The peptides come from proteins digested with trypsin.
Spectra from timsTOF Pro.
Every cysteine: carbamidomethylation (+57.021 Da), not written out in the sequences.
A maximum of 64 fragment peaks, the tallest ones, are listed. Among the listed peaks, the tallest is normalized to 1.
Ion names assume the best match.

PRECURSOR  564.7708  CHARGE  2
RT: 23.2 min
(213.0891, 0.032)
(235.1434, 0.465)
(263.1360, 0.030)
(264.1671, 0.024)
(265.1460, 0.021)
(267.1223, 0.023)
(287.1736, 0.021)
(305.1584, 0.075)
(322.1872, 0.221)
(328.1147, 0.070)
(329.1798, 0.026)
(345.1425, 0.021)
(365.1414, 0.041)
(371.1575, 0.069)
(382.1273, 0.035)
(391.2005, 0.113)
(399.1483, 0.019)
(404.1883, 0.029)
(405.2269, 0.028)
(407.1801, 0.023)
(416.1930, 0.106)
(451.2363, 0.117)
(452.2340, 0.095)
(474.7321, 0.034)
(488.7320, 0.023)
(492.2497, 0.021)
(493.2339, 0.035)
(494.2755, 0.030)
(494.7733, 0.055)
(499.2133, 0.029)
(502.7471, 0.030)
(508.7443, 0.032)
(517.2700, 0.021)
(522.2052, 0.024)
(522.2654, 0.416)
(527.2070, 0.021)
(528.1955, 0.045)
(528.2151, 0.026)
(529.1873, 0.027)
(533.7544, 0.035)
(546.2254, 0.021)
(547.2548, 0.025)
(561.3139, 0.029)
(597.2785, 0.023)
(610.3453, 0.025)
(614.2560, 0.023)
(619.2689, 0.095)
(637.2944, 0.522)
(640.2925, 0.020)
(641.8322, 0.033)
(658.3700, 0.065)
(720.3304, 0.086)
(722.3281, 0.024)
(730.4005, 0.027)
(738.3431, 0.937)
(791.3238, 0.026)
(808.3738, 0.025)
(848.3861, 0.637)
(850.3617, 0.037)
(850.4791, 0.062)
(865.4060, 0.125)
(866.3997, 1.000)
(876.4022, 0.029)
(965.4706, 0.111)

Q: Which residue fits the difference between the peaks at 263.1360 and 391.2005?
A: The difference is 128.0645, which corresponds to glutamine (Q), residue mass 128.0586.

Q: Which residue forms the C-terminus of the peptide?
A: Arginine [R].

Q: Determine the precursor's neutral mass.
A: That works out to 1127.527 Da: (m/z − 1.00728) × 2.

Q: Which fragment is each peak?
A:
322.1872  y(2) +FR
451.2363  y(3) +E
522.2654  y(4) +A
637.2944  y(5) +D
738.3431  y(6) +T
866.3997  y(7) +Q
965.4706  y(8) +V
263.1360  b(2) +YV
391.2005  b(3) +Q
492.2497  b(4) +T
305.1584  y(2)-NH3
720.3304  y(6)-H2O
848.3861  y(7)-H2O
474.7321  y(8)-NH3^2
235.1434  a(2)
329.1798  int(VQT)
345.1425  int(QTD)

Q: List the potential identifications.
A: YVQTDAEFR 99%

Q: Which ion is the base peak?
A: The ion observed at m/z 866.3997 is y(7). It represents the last 7 residues (QTDAEFR), charge 1+.